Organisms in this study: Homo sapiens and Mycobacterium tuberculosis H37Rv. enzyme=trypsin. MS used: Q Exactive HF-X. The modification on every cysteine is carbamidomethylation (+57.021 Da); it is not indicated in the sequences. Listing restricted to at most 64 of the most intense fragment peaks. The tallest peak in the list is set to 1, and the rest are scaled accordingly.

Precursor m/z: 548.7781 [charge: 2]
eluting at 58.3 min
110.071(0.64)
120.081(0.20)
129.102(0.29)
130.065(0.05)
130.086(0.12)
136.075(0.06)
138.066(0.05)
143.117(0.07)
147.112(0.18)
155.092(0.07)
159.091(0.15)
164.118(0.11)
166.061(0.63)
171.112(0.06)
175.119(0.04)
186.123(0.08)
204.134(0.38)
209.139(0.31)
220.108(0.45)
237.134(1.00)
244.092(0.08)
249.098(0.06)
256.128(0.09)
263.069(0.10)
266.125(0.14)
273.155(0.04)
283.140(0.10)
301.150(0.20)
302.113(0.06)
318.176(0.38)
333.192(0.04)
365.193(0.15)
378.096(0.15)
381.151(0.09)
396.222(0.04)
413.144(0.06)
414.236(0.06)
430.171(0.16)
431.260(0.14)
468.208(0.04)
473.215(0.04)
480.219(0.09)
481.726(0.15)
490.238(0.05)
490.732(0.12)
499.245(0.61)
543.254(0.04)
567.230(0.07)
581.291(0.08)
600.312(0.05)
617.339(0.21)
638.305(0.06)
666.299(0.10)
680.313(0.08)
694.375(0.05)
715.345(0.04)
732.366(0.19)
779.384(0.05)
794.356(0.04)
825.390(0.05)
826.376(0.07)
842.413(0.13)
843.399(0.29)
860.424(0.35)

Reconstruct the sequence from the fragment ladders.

The precursor sits at m/z 548.7781 with charge 2+, so the neutral mass is 1095.542 Da.

Stepping through the y ions from the C-terminus, beginning from water plus a proton (19.018):
y1 147.112: +128.094 = K
y2 204.134: +57.022 = G
y3 318.176: +114.042 = N
y4 431.260: +113.084 = L/I
y5 617.339: +186.079 = W
y6 732.366: +115.027 = D
y7 860.424: +128.058 = Q
The last y ion falls 236.12 short of MH+, which corresponds to a mass that would fit H + V

The b ladder begins at 1.007 (a proton) and is read from the N-terminus:
b2 237.134: +236.127 = a mass that would fit H + V
b3 365.193: +128.059 = Q
b4 480.219: +115.026 = D
b5 666.299: +186.080 = W
b6 779.384: +113.085 = L/I
Beyond the last b ion, up to the whole peptide (MH+, less water): 299.15 = a mass that would fit L/I + W

Together the steps give {236.127}QDWLNGK, with each open stretch written as its mass. Leu and Ile weigh the same, so both are written L.

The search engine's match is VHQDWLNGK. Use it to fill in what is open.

The gap of 236.127 is VH, calculated 236.127.
The peptide's calculated mass is 1095.546 Da.

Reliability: confident, 99%
Explained peaks:
- imm. H, 110.071
- y1-H2O, 129.102
- y1-NH3, 130.086
- y1, 147.112
- imm. W, 159.091
- y2-H2O, 186.123
- y2, 204.134
- a2, 209.139
- b2, 237.134
- int. QD, 244.092
- int. HQ, 266.125
- y3-NH3, 301.150
- int. DW, 302.113
- y3, 318.176
- b3, 365.193
- int. HQD, 381.151
- y4-NH3, 414.236
- int. QDW, 430.171
- y4, 431.260
- b4, 480.219
- y8-H2O++, 490.238
- y8-NH3++, 490.732
- y8++, 499.245
- int. QDWL, 543.254
- int. HQDW, 567.230
- y5-NH3, 600.312
- y5, 617.339
- a5, 638.305
- b5, 666.299
- y6-NH3, 715.345
- y6, 732.366
- b6, 779.384
- y7-H2O, 842.413
- y7-NH3, 843.399
- y7, 860.424